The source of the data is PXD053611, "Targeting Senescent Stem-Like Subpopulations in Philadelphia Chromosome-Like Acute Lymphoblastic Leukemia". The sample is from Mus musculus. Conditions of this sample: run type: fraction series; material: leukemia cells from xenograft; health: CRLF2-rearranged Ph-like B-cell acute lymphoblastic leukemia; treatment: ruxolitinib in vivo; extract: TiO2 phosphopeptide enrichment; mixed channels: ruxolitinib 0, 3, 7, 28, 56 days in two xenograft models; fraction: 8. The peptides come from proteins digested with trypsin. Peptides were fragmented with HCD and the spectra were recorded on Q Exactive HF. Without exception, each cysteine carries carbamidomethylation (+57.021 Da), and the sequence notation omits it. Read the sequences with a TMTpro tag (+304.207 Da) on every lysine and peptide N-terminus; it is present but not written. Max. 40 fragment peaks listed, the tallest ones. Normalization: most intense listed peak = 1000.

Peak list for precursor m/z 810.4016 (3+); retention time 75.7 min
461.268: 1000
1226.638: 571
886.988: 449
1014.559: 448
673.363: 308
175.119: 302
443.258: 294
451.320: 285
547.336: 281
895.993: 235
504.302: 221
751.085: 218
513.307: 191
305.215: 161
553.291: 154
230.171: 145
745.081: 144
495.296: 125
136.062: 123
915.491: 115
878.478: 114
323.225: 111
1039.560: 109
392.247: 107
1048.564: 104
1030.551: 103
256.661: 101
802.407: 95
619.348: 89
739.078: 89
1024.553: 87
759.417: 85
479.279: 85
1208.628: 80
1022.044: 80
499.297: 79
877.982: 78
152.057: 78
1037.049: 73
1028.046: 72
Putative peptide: SS(+79.97)PPLRT(+79.97)PDVLESSGPAVR, very high, 99%
PTMs: phosphorylation on S2 and phosphorylation on T7 | Calculated monoisotopic mass: 2428.1725 Da | Matched intensity: 51% | Bond coverage: 8 of 18 | Source protein: Ribosomal protein S6 kinase alpha-4 (Rps6ka4, Q9Z2B9) | Protein's organism: Mus musculus | Measured neutral mass: 2428.183 Da | Order not fixed by the main ion series: S2-T7, P8-D9, G15-V18
Peaks accounted for:
461.268  b2-H3PO4
1226.638  y12
886.988  y17-H3PO4++
1014.559  y10
673.363  y7
175.119  y1
305.215  whole tag
553.291  b7-H3PO4++
915.491  y9
392.247  b1
802.407  y8
1208.628  y12-H2O
499.297  y5